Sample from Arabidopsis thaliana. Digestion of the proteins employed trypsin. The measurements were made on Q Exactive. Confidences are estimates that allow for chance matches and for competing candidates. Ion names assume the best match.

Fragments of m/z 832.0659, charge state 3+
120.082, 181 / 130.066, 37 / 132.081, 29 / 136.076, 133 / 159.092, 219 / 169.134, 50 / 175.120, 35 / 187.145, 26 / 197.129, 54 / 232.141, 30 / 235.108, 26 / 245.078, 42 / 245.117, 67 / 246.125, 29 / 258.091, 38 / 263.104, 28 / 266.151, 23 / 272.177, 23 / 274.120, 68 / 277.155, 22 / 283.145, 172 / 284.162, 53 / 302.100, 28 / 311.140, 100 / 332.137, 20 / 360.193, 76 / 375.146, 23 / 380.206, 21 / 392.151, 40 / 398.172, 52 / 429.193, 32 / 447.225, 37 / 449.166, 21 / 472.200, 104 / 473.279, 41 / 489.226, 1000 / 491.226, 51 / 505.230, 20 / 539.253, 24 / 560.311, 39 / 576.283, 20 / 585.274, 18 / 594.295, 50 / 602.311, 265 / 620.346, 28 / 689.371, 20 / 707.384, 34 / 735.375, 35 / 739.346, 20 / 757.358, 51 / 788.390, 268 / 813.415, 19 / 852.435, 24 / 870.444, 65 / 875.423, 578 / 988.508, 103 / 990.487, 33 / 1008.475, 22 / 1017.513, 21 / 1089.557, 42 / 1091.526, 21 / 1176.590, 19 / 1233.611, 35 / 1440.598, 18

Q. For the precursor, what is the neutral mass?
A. 2493.176 Da, found by subtracting 1.00728 from the m/z and multiplying the difference by 3.

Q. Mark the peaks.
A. 175.12: y1+, 232.14: y2+, 489.23: y4+, 245.12: y4++, 602.31: y5+, 788.39: y6+, 875.42: y7+, 988.51: y8+, 1089.56: y9+, 1176.59: y10+, 1233.61: y11+, 739.35: y13++, 311.14: b2+, 398.17: b3+, 594.30: b5+, 757.36: b6+, 870.44: b7+, 1017.51: b8+, 375.15: y3-NH3+, 472.20: y4-NH3+, 576.28: b5-H2O+, 852.44: b7-H2O+, 283.15: a2+, 169.13: int(PV-CO), 197.13: int(PV), 235.11: int(FS), 245.08: int(DE), 246.13: int(SW-CO), 258.09: int(PC[Carbamidomethyl]), 263.10: int(FD), 266.15: int(SPV-H2O), 274.12: int(SW), 277.16: int(YL), 284.16: int(SPV), 302.10: int(DEG), 360.19: int(PVY), 447.23: int(SPVY), 449.17: int(FDEG), 473.28: int(PVYL), 505.23: int(LFDE), 539.25: int(YLFD), 620.35: int(PVYLF), 735.38: int(PVYLFD), 120.08: imm(F), 136.08: imm(Y), 159.09: imm(W)

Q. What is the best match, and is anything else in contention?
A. YFSPVYLFDEGSTISWIPC[Carbamidomethyl]GR, 99%

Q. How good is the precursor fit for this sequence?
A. Calc. m/z 832.0631, error +3.4 ppm.

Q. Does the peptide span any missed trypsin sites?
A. There are none.